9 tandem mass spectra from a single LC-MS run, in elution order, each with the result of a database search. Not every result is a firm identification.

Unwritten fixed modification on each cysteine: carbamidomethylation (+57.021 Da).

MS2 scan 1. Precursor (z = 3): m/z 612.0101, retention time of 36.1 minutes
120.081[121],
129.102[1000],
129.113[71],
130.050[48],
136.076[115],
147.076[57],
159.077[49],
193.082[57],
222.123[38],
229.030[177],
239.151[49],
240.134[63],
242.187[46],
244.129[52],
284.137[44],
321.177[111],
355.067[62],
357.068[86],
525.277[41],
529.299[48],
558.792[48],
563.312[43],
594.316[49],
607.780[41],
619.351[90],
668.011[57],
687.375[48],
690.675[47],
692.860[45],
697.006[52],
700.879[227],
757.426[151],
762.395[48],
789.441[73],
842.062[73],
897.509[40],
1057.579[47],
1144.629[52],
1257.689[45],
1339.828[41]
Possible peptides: {"KQSPTLQRNALYIKSS": "90%"}
Residues the ladder does not order: K1-Q2, S3-L11
Peak identities: 120.081 = b2-H2O++ | 129.113 = R immonium | 136.076 = Y immonium | 193.082 = y2 | 239.151 = b2-H2O | 240.134 = b2-NH3 | 321.177 = y3 | 525.277 = b5-NH3 | 619.351 = b11++ | 700.879 = b12++ | 757.426 = b13++ | 789.441 = y14++

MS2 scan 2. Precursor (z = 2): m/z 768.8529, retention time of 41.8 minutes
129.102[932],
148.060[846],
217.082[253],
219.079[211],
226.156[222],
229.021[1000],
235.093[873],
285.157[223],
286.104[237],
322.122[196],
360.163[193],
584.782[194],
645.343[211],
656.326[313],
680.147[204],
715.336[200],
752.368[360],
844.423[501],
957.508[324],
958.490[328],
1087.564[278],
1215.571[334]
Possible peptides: {"KESTNLGNLEESSE": "90%"}
Residues the ladder does not order: K1-N8
Peak identities: 148.060 = y1 | 217.082 = y2-H2O | 235.093 = y2 | 285.157 = int. NLG | 322.122 = y3 | 656.326 = b6-NH3 | 844.423 = b8 | 957.508 = b9 | 1215.571 = b11

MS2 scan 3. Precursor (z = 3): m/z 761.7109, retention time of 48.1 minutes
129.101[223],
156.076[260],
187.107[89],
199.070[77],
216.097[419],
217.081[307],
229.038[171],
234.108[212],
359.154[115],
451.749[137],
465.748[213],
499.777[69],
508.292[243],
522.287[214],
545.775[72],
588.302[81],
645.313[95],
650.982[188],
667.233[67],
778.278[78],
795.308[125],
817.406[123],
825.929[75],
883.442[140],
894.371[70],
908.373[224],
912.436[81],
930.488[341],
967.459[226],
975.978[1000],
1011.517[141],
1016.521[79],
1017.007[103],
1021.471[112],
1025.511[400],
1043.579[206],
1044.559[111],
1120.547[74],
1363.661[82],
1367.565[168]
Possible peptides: {"KDDTKSAALLLQNDHNADVQS": "90%"}
Residues the ladder does not order: K1-D3, T4-K5, S6-A8, L11-H15, N16-D18, Q20-S21
Peak identities: 216.097 = y2-H2O | 217.081 = y2-NH3 | 234.108 = y2 | 359.154 = b3 | 465.748 = b9++ | 522.287 = b10++ | 588.302 = b5 | 817.406 = b8 | 825.929 = b15++ | 930.488 = b9 | 967.459 = b18-NH3++ | 975.978 = b18++ | 1016.521 = b19-H2O++ | 1017.007 = b19-NH3++ | 1025.511 = b19++ | 1043.579 = b10

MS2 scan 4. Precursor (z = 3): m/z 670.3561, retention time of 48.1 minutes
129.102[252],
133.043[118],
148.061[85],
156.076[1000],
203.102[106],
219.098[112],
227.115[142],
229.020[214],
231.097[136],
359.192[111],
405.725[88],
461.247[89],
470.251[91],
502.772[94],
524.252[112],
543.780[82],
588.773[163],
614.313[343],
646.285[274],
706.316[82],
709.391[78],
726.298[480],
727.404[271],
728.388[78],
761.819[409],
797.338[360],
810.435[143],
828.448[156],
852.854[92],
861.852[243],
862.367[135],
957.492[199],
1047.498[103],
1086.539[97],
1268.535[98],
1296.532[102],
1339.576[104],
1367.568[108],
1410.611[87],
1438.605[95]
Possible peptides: {"KIEREHQISPGDFPSLR": "60%"}
Peak identities: 461.247 = b7++ | 957.492 = y9-H2O
Probable co-eluting peptide: KETPTGLTEEAACDEGQRTFGSSAH [z=4] - 156.076 = y1 | 227.115 = y2 | 359.192 = b3 | 614.313 = b6 | 706.316 = y7 | 828.448 = b8 | 1047.498 = y10

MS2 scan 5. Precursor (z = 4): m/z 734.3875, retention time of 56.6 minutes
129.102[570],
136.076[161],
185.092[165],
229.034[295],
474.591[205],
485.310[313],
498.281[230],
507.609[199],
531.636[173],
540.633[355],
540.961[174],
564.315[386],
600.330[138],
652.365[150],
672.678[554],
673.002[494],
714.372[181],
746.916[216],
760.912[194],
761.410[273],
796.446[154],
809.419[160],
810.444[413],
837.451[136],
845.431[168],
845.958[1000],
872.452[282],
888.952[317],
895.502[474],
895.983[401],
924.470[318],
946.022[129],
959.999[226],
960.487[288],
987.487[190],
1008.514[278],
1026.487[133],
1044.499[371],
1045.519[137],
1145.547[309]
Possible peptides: {"KGIIDSTVGEHRQVVAVTGDGTNDGPALK": "90%"}
Residues the ladder does not order: K1-Q13, G21-T22, G25-K29
Peak identities: 129.102 = y1-H2O | 474.591 = b13+++ | 485.310 = y5 | 507.609 = b14+++ | 540.633 = b15+++ | 564.315 = b16+++ | 600.330 = y6 | 714.372 = y7 | 760.912 = b14++ | 761.410 = b14++ M+1 | 796.446 = b8-H2O | 810.444 = b15++ | 837.451 = b16-NH3++ | 845.958 = b16++ | 872.452 = y9 | 895.502 = b17++ | 946.022 = b18++ | 987.487 = y10 | 1026.487 = y11-H2O | 1044.499 = y11 | 1145.547 = y12

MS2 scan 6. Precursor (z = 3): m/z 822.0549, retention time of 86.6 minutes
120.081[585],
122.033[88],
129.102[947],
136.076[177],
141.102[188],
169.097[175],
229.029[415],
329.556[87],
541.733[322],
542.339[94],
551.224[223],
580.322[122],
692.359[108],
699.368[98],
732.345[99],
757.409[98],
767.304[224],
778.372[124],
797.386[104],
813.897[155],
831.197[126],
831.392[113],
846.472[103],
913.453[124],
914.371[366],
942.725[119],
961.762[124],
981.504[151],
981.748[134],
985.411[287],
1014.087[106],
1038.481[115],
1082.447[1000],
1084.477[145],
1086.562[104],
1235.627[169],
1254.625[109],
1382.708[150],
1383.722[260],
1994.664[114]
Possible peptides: {"KLALEKYEEMFPAFTDSREC": "90%"}
Residues the ladder does not order: K1-M10, T15-D16, S17-C20
Peak identities: 120.081 = F immonium | 136.076 = Y immonium | 141.102 = int. PA-CO | 169.097 = int. PA | 541.733 = y9++ | 551.224 = y4 | 767.304 = y6 | 914.371 = y7 | 985.411 = y8 | 1082.447 = y9 | 1086.562 = b9-H2O | 1235.627 = b10 | 1382.708 = b11

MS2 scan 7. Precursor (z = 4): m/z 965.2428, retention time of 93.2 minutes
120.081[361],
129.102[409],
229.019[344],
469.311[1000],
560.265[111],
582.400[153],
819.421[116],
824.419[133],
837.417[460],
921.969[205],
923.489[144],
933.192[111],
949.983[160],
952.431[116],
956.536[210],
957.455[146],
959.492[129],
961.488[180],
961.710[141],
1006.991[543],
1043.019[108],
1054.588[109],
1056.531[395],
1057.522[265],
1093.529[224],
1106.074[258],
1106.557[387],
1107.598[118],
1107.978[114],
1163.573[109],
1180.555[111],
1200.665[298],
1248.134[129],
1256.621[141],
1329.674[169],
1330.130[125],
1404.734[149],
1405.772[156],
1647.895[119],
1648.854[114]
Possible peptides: {"KASASDGSSFVVARYFPAGNVVNEGFFEENVLPPKK": "90%"}
Residues the ladder does not order: K1-D6, G7-R14, Y15-F16, P17-G19, N23-E24, G25-F26, F27-V31, P33-K36
Peak identities: 120.081 = F immonium | 129.102 = y1-H2O | 469.311 = y4 | 560.265 = b6 | 582.400 = y5 | 824.419 = y14++ | 837.417 = b16++ | 923.489 = y16++ | 949.983 = b19++ | 1006.991 = b20++ | 1056.531 = b21++ | 1106.074 = b22++ | 1200.665 = y10 | 1248.134 = y22++ | 1329.674 = b26++ | 1404.734 = y12

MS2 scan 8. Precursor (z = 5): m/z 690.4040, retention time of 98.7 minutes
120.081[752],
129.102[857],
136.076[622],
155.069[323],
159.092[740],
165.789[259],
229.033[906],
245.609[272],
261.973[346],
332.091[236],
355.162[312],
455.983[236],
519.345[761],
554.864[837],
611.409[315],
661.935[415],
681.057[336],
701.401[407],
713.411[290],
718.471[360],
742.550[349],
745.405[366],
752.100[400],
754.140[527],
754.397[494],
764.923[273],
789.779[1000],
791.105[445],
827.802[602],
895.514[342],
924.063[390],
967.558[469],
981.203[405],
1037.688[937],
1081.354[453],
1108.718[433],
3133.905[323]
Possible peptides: {"KKPEIAQVIASYTATGPEQLTLAPGQLILIRK": "60%"}
Peak identities: 129.102 = b2++ | 136.076 = Y immonium | 355.162 = int. PEQ | 519.345 = y9++ | 554.864 = y10++ | 611.409 = y11++ | 661.935 = y12++ | 718.471 = y13++ | 924.063 = y17++ | 1037.688 = y9 | 1108.718 = y10

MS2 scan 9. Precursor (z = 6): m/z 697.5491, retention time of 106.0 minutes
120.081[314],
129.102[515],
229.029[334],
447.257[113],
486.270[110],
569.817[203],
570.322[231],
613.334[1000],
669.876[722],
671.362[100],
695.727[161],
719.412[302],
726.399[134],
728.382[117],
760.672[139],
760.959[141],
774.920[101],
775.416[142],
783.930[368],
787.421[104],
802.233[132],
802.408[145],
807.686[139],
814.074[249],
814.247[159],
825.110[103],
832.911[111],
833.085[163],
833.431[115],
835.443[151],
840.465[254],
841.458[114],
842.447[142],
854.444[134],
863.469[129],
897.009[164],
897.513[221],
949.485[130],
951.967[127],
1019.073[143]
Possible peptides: {"KAGTQIENIDEDFRDGLKLMLLLEVISGERLPKPERG": "90%"}
Residues the ladder does not order: K1-Q5, I6-E7, I9-L17, K18-L19, M20-L21, G28-G37
Peak identities: 120.081 = b3-H2O++ | 486.270 = b5 | 569.817 = y10++ | 570.322 = y10++ M+1 | 613.334 = y11++ | 669.876 = y12++ | 719.412 = y13++ | 728.382 = b7 | 774.920 = y14-H2O++ | 775.416 = y14-NH3++ | 783.930 = y14++ | 840.465 = y15++ | 842.447 = b8 | 897.009 = y16++ | 897.513 = y16++ M+1 | 951.967 = b17++ | 1019.073 = y18++

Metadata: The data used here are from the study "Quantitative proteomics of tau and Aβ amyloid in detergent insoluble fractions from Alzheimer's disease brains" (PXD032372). The sample material stems from Homo sapiens. Sample details: material: frontal cortex; clinical group: Alzheimer's disease. The peptides come from proteins digested with Lys-N. Instrument: Orbitrap Eclipse, HCD.